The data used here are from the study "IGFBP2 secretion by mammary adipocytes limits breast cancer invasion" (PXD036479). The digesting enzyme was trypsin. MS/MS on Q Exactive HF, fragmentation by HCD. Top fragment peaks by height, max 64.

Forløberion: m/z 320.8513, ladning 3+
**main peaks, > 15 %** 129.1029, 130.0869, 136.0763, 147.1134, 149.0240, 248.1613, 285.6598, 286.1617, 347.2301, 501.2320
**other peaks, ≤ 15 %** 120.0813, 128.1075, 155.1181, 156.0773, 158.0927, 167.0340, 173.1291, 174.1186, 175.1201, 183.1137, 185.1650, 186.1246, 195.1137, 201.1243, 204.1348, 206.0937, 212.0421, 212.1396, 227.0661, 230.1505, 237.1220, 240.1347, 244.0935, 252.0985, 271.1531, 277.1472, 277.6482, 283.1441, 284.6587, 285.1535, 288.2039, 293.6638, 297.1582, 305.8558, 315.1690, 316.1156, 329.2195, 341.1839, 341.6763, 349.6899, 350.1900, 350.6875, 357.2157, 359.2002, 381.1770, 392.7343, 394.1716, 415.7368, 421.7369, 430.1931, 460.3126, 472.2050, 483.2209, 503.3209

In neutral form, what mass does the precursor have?
959.532 Da [(m/z − 1.00728) × 3].

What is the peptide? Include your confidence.
GKEDALVTK
Probability correct: 0.99

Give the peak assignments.
147.11 is y1; 248.16 is y2; 347.23 is y3; 174.12 is y3++; 460.31 is y4; 186.12 is b2; 315.17 is b3; 430.19 is b4; 501.23 is b5; 129.10 is y1-H2O; 130.09 is y1-NH3; 230.15 is y2-H2O; 329.22 is y3-H2O; 297.16 is b3-H2O; 483.22 is b5-H2O; 316.12 is internal EDA